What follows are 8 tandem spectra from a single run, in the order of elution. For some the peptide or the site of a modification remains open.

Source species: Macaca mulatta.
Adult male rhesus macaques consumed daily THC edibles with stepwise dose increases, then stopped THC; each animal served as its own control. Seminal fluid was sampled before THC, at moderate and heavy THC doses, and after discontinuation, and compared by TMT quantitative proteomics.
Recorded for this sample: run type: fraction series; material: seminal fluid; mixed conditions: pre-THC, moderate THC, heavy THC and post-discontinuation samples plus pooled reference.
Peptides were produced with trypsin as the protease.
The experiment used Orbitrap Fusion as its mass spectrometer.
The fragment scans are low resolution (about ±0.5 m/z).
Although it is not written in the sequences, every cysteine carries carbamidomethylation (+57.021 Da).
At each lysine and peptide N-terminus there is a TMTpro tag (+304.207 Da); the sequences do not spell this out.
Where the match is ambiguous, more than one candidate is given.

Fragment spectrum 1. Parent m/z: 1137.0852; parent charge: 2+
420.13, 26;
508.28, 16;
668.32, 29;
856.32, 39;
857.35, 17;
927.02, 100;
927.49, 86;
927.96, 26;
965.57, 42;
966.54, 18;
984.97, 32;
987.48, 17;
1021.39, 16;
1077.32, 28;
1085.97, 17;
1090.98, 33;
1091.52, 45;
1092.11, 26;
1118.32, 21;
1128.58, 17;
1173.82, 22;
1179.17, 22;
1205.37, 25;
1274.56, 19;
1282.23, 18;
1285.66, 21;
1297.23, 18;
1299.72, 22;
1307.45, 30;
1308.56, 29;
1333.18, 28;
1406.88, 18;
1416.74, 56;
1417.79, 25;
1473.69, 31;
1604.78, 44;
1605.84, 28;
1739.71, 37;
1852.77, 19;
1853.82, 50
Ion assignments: 508.28 y2, 668.32 y3, 856.32 y5, 987.48 y6, 1307.45 y8, 1739.71 y9, 1852.77 y10, 927.02 y10^2+, 420.13 b1, 965.57 b3, 1285.66 b5, 1416.74 b6, 1473.69 b7, 1604.78 b8, 857.35 y5 isotope, 966.54 b3 isotope, 1308.56 y8 isotope, 1417.79 b6 isotope, 1605.84 b8 isotope
Best match: DLKCCMGMCGK via the M+1 peak, probability 0.99
Monoisotopic mass: 2271.1488 Da; Backbone bonds with an ion: 8 of 10; Residues whose order the peaks leave open: G10-K11

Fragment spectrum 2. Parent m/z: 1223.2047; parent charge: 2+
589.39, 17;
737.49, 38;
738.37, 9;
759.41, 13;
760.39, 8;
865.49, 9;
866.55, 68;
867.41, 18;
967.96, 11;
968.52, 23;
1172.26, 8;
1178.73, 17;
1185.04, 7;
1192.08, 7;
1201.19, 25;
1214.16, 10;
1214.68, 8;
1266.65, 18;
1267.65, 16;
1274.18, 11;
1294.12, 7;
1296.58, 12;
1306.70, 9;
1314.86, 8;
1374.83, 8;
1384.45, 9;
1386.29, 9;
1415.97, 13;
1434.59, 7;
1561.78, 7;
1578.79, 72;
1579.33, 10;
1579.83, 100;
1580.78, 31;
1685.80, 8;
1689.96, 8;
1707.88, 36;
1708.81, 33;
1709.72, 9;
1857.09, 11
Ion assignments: 589.39 y5, 759.41 y7, 1266.65 y12, 1578.79 y15, 1707.88 y16, 737.49 b1, 866.55 b2, 1178.73 b5, 1685.80 b10, 1561.78 y15-NH3, 1689.96 y16-H2O, 1214.68 prec-NH3^2+, 738.37 b1 isotope, 760.39 y7 isotope, 867.41 b2 isotope, 1267.65 y12 isotope, 1708.81 y16 isotope
Best match: KEPSQGTTTFAVTSILR via the M+1 peak, probability 0.80; or anything else, probability 0.20

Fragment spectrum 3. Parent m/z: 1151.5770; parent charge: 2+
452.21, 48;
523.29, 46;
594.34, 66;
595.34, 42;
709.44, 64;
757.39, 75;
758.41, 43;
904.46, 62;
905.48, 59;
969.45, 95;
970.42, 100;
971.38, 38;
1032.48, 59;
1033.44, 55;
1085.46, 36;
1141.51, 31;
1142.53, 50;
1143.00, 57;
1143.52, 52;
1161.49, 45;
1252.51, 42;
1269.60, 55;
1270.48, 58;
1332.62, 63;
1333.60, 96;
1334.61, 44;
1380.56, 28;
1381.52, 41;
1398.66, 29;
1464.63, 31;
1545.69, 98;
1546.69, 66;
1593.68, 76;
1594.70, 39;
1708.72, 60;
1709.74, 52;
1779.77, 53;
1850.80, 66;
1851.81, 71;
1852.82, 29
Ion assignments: 709.44 y4, 969.45 y6, 1141.51 y8, 1269.60 y9, 1398.66 y10, 1545.69 y11, 1708.72 y12, 1779.77 y13, 1850.80 y14, 452.21 b1, 523.29 b2, 594.34 b3, 757.39 b4, 904.46 b5, 1161.49 b7, 1333.60 b9, 1464.63 b10, 1593.68 b11, 1380.56 y10-H2O, 1142.53 prec-H2O^2+, 758.41 b4 isotope, 1334.61 b9 isotope, 1546.69 y11 isotope, 1594.70 b11 isotope, 1709.74 y12 isotope
Best match: FAAYFQ(deam)QGDMESNGK, probability 0.55; or FAAYFQQ(deam)GDMESNGK, probability 0.35

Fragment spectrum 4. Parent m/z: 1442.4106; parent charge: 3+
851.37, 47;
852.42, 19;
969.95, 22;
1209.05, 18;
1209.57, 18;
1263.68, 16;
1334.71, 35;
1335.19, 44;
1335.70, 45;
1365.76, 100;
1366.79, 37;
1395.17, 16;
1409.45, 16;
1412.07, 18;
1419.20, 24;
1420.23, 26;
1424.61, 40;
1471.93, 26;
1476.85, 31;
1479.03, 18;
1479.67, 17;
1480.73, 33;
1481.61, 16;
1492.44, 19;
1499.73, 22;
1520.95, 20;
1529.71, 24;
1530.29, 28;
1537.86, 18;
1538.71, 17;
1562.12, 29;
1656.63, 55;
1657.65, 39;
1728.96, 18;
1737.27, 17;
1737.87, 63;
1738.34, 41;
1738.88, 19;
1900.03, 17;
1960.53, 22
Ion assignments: 1365.76 y9, 1537.86 y11, 1335.19 y18^2+, 1530.29 y21^2+, 1737.87 y25^2+, 851.37 b5, 1395.17 b19^2+, 1728.96 y25-H2O^2+, 1480.73 y10 or b21^2+, 1520.95 y21-H2O^2+ or y11-NH3, 852.42 b5 isotope, 1366.79 y9 isotope, 1538.71 y11 isotope
Best match: TCVADESAEN(deam)CDKSLHTLFGDKLCTVATLR, probability 0.30; or TCVADESAENCDKSLHTLFGDKLCTVATLR via the M+1 peak, probability 0.05; or anything else, probability 0.65

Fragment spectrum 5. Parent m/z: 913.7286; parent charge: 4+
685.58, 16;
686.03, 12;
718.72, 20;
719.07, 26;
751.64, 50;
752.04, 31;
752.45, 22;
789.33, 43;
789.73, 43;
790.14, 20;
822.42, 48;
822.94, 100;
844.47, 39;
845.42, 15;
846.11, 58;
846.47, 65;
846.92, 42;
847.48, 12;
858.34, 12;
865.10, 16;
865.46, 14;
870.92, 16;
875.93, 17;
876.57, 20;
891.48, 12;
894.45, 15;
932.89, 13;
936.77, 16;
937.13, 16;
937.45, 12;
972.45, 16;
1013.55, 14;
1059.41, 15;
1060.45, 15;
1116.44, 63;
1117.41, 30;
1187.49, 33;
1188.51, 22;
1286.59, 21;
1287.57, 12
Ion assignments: 858.34 y6, 972.45 y7, 1059.41 y8, 1116.44 y9, 1187.49 y10, 1286.59 y11, 937.13 y22^3+, 844.47 b5, 686.03 b13^3+, 719.07 b14^3+, 752.04 b15^3+, 789.73 b16^3+, 846.47 b18^3+, 865.46 b19^3+, 894.45 b20^3+, 1013.55 b23^3+ or y24^3+, 845.42 b5 isotope, 1117.41 y9 isotope, 1188.51 y10 isotope, 1287.57 y11 isotope
Best match: VPIDDPEDGGKHWVVIVAGSNGWYNYR, probability 0.90
Monoisotopic mass: 3650.8767 Da; Backbone bonds with an ion: 10 of 26; Source protein: Legumain (LGMN, G7MZ11); Residues whose order the peaks leave open: V1-D5, P6-W13, G22-R27

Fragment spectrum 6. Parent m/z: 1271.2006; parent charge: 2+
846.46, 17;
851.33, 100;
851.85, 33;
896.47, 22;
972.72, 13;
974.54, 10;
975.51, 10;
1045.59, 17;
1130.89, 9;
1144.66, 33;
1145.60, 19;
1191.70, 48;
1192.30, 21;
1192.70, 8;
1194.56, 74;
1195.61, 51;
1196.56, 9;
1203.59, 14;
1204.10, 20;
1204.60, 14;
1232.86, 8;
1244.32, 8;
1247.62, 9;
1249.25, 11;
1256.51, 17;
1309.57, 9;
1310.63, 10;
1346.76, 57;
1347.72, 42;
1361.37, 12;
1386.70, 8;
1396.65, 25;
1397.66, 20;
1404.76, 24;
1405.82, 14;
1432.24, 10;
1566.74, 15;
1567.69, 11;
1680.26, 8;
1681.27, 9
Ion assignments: 896.47 y5, 1194.56 y8, 1309.57 y9, 1396.65 y10, 1566.74 y12, 846.46 b5, 974.54 b6, 1045.59 b7, 1144.66 b8, 1346.76 b10, 1145.60 b8 isotope, 1195.61 y8 isotope, 1347.72 b10 isotope, 1397.66 y10 isotope, 1567.69 y12 isotope
Best match: LSELVQAVSDPNSPQYGK via the M+1 peak, probability 0.90
Monoisotopic mass: 2539.3779 Da; Backbone bonds with an ion: 7 of 17; Residues whose order the peaks leave open: L1-V5, P11-S13, P14-K18

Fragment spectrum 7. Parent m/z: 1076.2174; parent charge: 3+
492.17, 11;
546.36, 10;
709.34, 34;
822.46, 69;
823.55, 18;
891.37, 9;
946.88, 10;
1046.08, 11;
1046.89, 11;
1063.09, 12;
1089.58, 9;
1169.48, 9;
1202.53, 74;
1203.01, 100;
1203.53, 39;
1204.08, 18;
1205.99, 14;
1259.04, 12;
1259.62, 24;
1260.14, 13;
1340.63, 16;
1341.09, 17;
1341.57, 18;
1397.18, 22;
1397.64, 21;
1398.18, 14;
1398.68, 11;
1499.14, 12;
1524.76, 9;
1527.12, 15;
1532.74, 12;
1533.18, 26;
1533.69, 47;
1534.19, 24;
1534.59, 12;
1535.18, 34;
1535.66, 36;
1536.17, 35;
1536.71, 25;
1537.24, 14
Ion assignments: 492.17 y4, 1203.01 y20^2+, 1259.04 y21^2+, 1341.09 y22^2+, 1397.18 y23^2+, 546.36 b2, 709.34 b3, 822.46 b4, 1524.76 b10-NH3, 891.37 y15^2+ or b13-H2O^2+, 823.55 b4 isotope
Best match: QLYIPQSYFPVGTVVEYECRPGYR via the M+1 peak, probability 0.90
Monoisotopic mass: 3224.6289 Da; Backbone bonds with an ion: 5 of 23; Residues whose order the peaks leave open: P5-R20, P21-R24

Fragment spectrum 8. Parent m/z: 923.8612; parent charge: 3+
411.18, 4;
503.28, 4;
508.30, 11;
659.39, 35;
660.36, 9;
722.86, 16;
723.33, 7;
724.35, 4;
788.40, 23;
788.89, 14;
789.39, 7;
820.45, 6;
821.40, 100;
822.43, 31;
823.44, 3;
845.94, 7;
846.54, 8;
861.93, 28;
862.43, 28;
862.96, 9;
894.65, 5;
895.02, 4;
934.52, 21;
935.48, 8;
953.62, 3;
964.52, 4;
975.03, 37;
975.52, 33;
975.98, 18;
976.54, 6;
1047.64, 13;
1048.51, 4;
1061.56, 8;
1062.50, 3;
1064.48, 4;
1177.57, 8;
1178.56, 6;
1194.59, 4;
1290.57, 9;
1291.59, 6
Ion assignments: 508.30 y2, 821.40 y5, 411.18 y5^2+, 934.52 y6, 1047.64 y7, 1194.59 y8, 503.28 b2, 659.39 b4, 1290.57 b10, 788.40 b13^2+, 862.43 b14^2+, 975.03 b16^2+, 1177.57 y8-NH3, 722.86 b12-H2O^2+, 660.36 b4 isotope, 822.43 y5 isotope, 935.48 y6 isotope, 1178.56 y8-NH3 isotope, 1291.59 b10 isotope
Best match: VVGVPYQ(deam)GNATALFILPSEGK, probability 0.60; or VVGVPYQGN(deam)ATALFILPSEGK, probability 0.30